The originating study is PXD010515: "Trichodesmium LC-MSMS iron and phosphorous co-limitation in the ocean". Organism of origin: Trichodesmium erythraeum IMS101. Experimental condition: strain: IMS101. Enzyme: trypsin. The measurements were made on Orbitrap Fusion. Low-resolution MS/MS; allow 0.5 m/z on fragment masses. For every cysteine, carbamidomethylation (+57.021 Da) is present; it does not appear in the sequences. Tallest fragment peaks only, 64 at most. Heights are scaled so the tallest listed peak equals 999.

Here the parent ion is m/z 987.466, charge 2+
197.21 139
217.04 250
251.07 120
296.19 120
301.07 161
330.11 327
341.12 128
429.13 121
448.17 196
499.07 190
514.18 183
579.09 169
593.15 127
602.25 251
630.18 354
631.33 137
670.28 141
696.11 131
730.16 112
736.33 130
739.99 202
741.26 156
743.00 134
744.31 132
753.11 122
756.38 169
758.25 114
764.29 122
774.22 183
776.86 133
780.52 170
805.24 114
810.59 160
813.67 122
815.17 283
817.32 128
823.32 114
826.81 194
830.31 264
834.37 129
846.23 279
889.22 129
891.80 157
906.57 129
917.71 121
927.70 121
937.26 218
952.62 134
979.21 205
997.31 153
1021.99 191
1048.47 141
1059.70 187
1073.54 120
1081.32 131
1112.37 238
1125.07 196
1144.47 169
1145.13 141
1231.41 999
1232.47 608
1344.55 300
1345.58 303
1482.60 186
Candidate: SEIYHLSFFSISDRGDT
Reliability: secure, 99%
Modifications: none
Molecular formula: C88H128N22O30
Calculated monoisotopic mass: 1972.9167 Da
Matched intensity: 38%
From protein: LSU ribosomal protein L25P (Tery_3283, Q10ZC9)
Protein's organism: Trichodesmium erythraeum
Neutral mass: 1972.917 Da
Order taken from the database: S1-E2, F9-D13, R14-T17
Fragment assignments:
197.21 139 ?
217.04 250 b2
251.07 120 ?
296.19 120 ?
301.07 161 ?
330.11 327 b3
341.12 128 ?
429.13 121 ?
448.17 196 y4
499.07 190 y9²⁺
514.18 183 ?
579.09 169 ?
593.15 127 ?
602.25 251 a5
630.18 354 b5
631.33 137 b5 M+1
670.28 141 ?
696.11 131 ?
730.16 112 ?
736.33 130 ?
739.99 202 ?
741.26 156 y13²⁺
743.00 134 ?
744.31 132 ?
753.11 122 ?
756.38 169 ?
758.25 114 ?
764.29 122 ?
774.22 183 ?
776.86 133 ?
780.52 170 ?
805.24 114 ?
810.59 160 ?
813.67 122 ?
815.17 283 ?
817.32 128 ?
823.32 114 ?
826.81 194 ?
830.31 264 b7
834.37 129 ?
846.23 279 ?
889.22 129 ?
891.80 157 ?
906.57 129 ?
917.71 121 ?
927.70 121 ?
937.26 218 ?
952.62 134 ?
979.21 205 ?
997.31 153 y9
1021.99 191 ?
1048.47 141 ?
1059.70 187 ?
1073.54 120 ?
1081.32 131 ?
1112.37 238 ?
1125.07 196 ?
1144.47 169 y10
1145.13 141 ?
1231.41 999 y11
1232.47 608 y11 M+1
1344.55 300 y12
1345.58 303 y12 M+1
1482.60 186 ?